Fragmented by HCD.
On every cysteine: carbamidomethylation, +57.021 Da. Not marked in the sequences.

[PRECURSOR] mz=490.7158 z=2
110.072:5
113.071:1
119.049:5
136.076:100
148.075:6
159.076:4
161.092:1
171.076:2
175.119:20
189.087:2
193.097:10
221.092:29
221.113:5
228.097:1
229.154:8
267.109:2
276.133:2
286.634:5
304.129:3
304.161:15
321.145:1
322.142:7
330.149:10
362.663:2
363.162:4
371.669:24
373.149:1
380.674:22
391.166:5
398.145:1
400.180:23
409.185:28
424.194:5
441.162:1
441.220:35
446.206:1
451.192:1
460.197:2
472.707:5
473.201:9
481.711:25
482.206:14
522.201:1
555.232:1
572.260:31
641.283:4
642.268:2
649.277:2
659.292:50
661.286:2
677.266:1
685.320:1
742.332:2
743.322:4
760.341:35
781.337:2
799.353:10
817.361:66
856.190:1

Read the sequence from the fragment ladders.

Given a precursor m/z of 490.7158 and a charge of 2+, the neutral mass equals 979.417 Da.

The y series goes from the C-terminus, and its starting value is water plus a proton (19.018):
y1 175.119: +156.101 = R
y2 304.161: +129.042 = E
y3 441.220: +137.059 = H
y4 572.260: +131.040 = M
y5 659.292: +87.032 = S
y6 760.341: +101.049 = T
y7 817.361: +57.020 = G
Between the last y ion and the whole peptide (MH+): 163.06 = Y

b series (read from the N-terminus; start 1.007, a proton):
b2 221.092: +220.085 = a gap that fits G + Y (order open)
b3 322.142: +101.050 = T
b ion 677.266: +355.124 = a stretch that the mass alone does not identify
Subtract the last b ion from the whole peptide (MH+, less water): 285.15 = a gap that fits E + R, or V + W (order open)

Answer: the peptide is YGTSMHER, with calculated mass 979.418 Da.

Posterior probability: 0.99
Ion assignments:
imm H 110.072
imm Y 136.076
internal-GT 159.076
internal-TS-CO 161.092
internal-TS-H2O 171.076
y1 175.119
internal-TS 189.087
a2 193.097
b2 221.092
internal-HE 267.109
y4++ 286.634
b3-H2O 304.129
y2 304.161
y5-H2O++ 321.145
b3 322.142
y5++ 330.149
y6-H2O++ 371.669
y6++ 380.674
y7-H2O++ 400.180
y7++ 409.185
y3-NH3 424.194
y3 441.220
parent-H2O++ 481.711
parent-NH3++ 482.206
b5-H2O 522.201
y4-NH3 555.232
y4 572.260
y5-H2O 641.283
y5-NH3 642.268
a6 649.277
y5 659.292
b6 677.266
y6-H2O 742.332
y6 760.341
y7-H2O 799.353
y7 817.361